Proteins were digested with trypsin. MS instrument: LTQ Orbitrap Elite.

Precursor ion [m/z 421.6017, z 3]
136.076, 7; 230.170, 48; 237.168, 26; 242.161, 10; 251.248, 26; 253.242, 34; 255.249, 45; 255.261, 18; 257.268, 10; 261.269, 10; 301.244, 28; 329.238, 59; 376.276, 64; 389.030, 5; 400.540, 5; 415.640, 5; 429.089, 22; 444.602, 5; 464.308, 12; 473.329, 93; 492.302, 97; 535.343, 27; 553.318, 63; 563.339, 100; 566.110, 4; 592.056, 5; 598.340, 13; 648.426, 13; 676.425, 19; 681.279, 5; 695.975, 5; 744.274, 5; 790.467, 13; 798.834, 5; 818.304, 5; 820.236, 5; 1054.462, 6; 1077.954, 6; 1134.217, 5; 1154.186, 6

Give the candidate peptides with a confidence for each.
(tmt)-VYALNPK(tmt) [confident, 99%]

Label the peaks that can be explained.
imm Y at 136.076; intact tag at 230.170; y2²⁺ at 237.168; a1 at 301.244; b1 at 329.238; y1 at 376.276; a2 at 464.308; y2 at 473.329; b2 at 492.302; a3 at 535.343; b3 at 563.339; a4 at 648.426; b4 at 676.425; b5 at 790.467